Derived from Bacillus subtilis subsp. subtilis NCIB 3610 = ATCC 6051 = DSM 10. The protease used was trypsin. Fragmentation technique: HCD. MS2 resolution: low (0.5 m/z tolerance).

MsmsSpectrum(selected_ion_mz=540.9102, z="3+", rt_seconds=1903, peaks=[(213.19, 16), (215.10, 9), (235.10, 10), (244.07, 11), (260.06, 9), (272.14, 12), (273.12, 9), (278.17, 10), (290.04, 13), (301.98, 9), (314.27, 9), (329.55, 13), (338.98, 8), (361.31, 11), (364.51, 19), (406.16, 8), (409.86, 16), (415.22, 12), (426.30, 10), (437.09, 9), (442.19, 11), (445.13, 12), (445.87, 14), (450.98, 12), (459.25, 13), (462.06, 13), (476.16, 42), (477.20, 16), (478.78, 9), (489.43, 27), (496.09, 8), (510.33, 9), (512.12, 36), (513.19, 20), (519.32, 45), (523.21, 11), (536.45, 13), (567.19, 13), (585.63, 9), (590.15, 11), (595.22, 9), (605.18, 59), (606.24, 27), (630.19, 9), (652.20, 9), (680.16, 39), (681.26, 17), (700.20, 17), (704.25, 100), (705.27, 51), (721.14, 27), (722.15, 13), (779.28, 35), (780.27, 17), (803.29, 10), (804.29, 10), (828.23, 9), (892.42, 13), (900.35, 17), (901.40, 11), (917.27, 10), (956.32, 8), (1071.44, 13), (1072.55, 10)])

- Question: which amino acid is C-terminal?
  It is arginine (R).

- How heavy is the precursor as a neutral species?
  The m/z less the proton mass (1.00728), all multiplied by 3, is 1619.709 Da.

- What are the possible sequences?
  MKDGEC[Carbamidomethyl]PVVEWDR
Posterior probability: 0.99

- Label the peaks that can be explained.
  y(2)+ at 290.04; y(3)+ at 476.16; y(4)+ at 605.18; y(5)+ at 704.25; y(6)+ at 803.29; y(7)+ at 900.35; y(9)++ at 595.22; b(2)+ at 260.06; b(6)+ at 721.14; b(6)++ at 361.31; b(7)++ at 409.86; b(8)+ at 917.27; b(8)++ at 459.25; y(3)+ isotope at 477.20; y(4)+ isotope at 606.24; y(5)+ isotope at 705.27; b(6)+ isotope at 722.15; y(7)+ isotope at 901.40

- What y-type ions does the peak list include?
  y2, y3, y4, y5, y6, y7 and y9.

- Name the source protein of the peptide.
  Immunity protein YobK (yobK, O34596), residues 105 to 117.